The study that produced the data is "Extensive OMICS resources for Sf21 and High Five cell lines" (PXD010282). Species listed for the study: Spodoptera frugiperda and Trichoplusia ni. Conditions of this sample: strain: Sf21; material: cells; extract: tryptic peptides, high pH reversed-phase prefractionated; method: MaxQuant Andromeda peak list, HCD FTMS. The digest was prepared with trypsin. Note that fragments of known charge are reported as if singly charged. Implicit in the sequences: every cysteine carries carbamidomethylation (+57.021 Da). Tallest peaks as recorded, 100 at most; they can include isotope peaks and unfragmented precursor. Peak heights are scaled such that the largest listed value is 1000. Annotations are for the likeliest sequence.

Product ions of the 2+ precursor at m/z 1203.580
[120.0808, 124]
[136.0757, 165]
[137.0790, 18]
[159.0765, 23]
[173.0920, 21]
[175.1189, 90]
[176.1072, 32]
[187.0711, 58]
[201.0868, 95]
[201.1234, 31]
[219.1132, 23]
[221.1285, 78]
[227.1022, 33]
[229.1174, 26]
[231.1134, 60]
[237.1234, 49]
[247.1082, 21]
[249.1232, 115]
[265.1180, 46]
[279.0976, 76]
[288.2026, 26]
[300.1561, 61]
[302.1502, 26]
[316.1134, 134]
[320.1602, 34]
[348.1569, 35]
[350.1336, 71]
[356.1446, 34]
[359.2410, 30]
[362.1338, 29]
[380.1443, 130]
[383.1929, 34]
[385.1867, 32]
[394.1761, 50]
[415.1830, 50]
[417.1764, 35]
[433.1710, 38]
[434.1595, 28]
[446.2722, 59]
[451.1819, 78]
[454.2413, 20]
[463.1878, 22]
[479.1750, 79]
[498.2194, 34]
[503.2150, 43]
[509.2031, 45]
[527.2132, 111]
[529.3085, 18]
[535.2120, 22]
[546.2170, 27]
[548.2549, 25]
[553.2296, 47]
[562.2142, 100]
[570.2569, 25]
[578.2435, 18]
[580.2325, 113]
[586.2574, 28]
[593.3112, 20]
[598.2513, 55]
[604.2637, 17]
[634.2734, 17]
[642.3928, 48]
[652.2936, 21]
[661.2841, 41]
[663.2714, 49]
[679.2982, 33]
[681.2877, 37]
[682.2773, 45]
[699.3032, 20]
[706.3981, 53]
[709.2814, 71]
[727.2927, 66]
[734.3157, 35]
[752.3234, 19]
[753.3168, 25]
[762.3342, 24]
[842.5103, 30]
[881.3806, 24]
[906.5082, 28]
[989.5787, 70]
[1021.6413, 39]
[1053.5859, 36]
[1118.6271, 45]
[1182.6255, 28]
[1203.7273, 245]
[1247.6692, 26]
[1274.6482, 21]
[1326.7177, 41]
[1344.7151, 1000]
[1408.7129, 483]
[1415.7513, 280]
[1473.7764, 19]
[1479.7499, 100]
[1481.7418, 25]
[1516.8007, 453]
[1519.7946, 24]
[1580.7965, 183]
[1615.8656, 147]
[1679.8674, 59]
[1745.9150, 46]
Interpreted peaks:
1344.7151 → y12-64
1408.7129 → y12
1516.8007 → y14-64
1415.7513 → y13-64
1580.7965 → y14
136.0757 → imm(Y)
1615.8656 → y15-64
316.1134 → int. DAE
380.1443 → int. TYD
120.0808 → imm(F)
249.1232 → b2
527.2132 → b4
1479.7499 → y13
175.1189 → y1
479.1750 → int. YDAE
221.1285 → a2
451.1819 → int. TYDA
709.2814 → b6-18
350.1336 → int. YDA
989.5787 → y9-64
727.2927 → b6
300.1561 → int. AEV
231.1134 → b2-18
446.2722 → y4
1679.8674 → y15
598.2513 → b5
706.3981 → y6
394.1761 → b3-18
415.1830 → int. DAEV
642.3928 → y6-64
1118.6271 → y10-64
509.2031 → b4-18
503.2150 → int. PEEF
1053.5859 → y9
348.1569 → int. LM(+15.99)S
356.1446 → int. PEE
359.2410 → y3
842.5103 → y8-64
362.1338 → int. TYD-18
1182.6255 → y10
906.5082 → y8
288.2026 → y2
1247.6692 → y11-64
570.2569 → a5
593.3112 → y5
699.3032 → a6
529.3085 → y5-64
137.0790 → imm(Y) iso1
604.2637 → int. PEEFT
Top candidate: FTYDAEVTAPEEFTVLM(+15.99)SALR (secure, 99%)
Molecular formula: C108H164N24O36S; Calculated mass: 2405.1461 Da; Explained intensity: 71%; Bond coverage: 16 of 20; From protein: Leukotriene A-4 hydrolase isoform X1 (LOC118266432, A0A9R0EHW0); Residues whose order the peaks leave open: F1-T2, Y3-D4, P10-E11, T14-V15